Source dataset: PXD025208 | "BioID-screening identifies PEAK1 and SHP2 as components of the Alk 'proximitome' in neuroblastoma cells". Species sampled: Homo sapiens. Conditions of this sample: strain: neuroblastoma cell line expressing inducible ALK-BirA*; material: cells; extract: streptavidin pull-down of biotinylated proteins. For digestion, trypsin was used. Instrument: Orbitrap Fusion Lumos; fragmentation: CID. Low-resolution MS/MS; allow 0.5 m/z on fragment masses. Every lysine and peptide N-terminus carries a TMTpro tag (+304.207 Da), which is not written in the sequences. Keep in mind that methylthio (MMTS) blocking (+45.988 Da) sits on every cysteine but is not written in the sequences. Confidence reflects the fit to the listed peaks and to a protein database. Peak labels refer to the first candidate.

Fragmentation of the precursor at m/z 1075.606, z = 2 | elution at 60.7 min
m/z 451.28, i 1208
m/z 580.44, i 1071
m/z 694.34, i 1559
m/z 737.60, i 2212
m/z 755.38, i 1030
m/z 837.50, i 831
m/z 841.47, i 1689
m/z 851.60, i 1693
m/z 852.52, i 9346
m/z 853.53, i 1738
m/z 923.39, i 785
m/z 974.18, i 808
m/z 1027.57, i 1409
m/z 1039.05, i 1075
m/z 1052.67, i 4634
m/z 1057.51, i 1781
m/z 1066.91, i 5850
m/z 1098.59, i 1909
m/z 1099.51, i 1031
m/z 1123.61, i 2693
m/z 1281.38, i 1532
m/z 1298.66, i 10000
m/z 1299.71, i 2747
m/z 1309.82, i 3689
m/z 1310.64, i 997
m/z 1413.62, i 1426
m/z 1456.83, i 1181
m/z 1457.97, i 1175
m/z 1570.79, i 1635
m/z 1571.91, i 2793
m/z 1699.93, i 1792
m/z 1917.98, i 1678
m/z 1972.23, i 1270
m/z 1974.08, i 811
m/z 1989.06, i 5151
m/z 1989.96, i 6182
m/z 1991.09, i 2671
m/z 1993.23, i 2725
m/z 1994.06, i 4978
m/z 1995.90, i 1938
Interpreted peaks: 451.28 [y1], 580.44 [y2], 694.34 [y3], 737.60 [b1], 841.47 [y4], 852.52 [b2], 853.53 [b2 isotope], 923.39 [b3], 1027.57 [y5], 1052.67 [b4], 1066.91 [parent-H2O++], 1098.59 [y6], 1099.51 [y6 isotope], 1123.61 [b5], 1298.66 [y8], 1299.71 [y8 isotope], 1309.82 [b6], 1310.64 [b6 isotope], 1413.62 [y9], 1456.83 [b7], 1457.97 [b7 isotope], 1570.79 [b8], 1699.93 [b9]
Top hit: KDAEAWFNEK
Posterior probability: 99%
Other candidates: none close
PTMs: only the fixed ones
Monoisotopic mass: 2149.1989 Da
Intensity explained: 61%
Backbone bonds with an ion: 9 of 9
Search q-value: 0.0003
Precursor neutral mass: 2149.197 Da